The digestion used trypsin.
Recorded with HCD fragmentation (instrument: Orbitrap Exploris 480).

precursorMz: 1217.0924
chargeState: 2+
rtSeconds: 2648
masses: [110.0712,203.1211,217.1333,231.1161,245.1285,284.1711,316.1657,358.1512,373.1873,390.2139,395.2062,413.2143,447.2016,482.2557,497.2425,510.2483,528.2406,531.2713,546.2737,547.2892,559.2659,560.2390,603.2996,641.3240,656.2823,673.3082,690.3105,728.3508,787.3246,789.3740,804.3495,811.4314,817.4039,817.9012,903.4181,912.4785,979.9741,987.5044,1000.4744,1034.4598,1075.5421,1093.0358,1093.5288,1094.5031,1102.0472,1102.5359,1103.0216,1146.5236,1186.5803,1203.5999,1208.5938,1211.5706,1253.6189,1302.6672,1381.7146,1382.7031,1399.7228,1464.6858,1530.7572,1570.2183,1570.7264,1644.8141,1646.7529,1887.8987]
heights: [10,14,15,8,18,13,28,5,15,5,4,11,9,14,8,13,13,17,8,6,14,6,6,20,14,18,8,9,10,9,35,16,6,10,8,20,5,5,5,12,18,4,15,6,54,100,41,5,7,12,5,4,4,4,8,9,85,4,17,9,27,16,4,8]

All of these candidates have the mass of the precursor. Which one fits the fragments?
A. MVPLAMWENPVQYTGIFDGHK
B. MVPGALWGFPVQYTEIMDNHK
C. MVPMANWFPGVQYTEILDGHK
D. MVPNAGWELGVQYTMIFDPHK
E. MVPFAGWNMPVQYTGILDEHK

Answer: E (MVPFAGWNMPVQYTGILDEHK). In terms of matched b and y ions, the counts are 4 for A, 3 for B, 8 for C, 3 for D and 20 for E.

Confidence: 0.99
Identified fragments: y2 = 284.1711 | y3 = 413.2143 | y4 = 528.2406 | y5 = 641.3240 | y7 = 811.4314 | y8 = 912.4785 | y9 = 1075.5421 | y10 = 1203.5999 | y11 = 1302.6672 | y12 = 1399.7228 | y13 = 1530.7572 | y14 = 1644.8141 | y16 = 1887.8987 | y17(2+) = 979.9741 | b2 = 231.1161 | b5 = 546.2737 | b6 = 603.2996 | b7 = 789.3740 | b8 = 903.4181 | b9 = 1034.4598 | y3-H2O = 395.2062 | y10-NH3 = 1186.5803 | y12-H2O = 1381.7146 | y12-NH3 = 1382.7031 | y19-H2O(2+) = 1093.0358 | y19-NH3(2+) = 1093.5288 | a2 = 203.1211 | int PF-CO = 217.1333 | int PF = 245.1285 | int PFA = 316.1657 | int GWN = 358.1512 | int PFAG = 373.1873 | int PFAGW = 559.2659 | int PFAGWN = 673.3082 | immonium H = 110.0712